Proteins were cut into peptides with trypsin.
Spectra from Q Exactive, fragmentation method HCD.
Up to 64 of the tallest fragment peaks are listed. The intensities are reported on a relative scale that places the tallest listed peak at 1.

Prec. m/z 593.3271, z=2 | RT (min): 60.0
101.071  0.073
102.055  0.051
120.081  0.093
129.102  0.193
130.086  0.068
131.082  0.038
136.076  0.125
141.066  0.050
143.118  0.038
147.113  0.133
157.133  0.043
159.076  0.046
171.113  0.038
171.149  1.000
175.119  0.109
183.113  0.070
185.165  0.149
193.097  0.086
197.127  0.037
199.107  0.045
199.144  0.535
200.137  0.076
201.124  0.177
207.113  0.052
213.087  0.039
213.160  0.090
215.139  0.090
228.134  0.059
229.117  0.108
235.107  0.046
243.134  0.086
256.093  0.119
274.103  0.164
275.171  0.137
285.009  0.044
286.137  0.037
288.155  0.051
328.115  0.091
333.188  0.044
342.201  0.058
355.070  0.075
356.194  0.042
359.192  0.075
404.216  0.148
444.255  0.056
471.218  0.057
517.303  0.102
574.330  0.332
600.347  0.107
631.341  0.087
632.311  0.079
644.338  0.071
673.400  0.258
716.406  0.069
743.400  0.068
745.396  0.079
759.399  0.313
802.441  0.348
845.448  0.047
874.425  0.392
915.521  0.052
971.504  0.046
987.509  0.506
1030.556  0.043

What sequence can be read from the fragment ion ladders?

Neutral mass 1184.640 Da (precursor m/z 593.3271, 2+).

y ions: C-terminus first, starting mass water plus a proton (19.018):
y1 147.113: +128.095 = K
y 275.171: +128.058 = a gap consistent with Q, or A + G
y 404.216: +129.045 = E
y 517.303: +113.087 = L/I
y 631.341: +114.038 = N
y 759.399: +128.058 = a gap consistent with Q, or A + G
y 874.425: +115.026 = D
y 987.509: +113.084 = L/I
Between the last y ion and the whole peptide (MH+): 198.14 = a gap consistent with V + V

Reading, N- to C-terminus: <198.14>LD<128.058>NLE<128.058>K (unresolved stretches are given as masses). Mass does not tell L from I, so L stands for either.

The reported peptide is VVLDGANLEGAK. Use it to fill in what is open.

VV accounts for the 198.14 gap (calc. 198.137).
GA accounts for the 128.058 gap (calc. 128.059).
GA accounts for the 128.058 gap (calc. 128.059).
Total: 1184.640 Da calculated, 1184.640 Da from the precursor.

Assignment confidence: secure
Peak annotations: 102.06 imm. E, 129.10 y1-H2O, 130.09 y1-NH3, 147.11 y1, 171.15 a2, 185.17 internal-VL-CO, 199.14 b2, 200.14 y2-H2O, 201.12 y2-NH3, 213.16 internal-VL, 215.14 internal-LE-CO, 228.13 internal-NL, 229.12 internal-LD, 243.13 internal-LE, 275.17 y3, 286.14 internal-LDG, 356.19 internal-GANL, 404.22 y4, 517.30 y5, 631.34 y6, 759.40 y8, 874.43 y9, 987.51 y10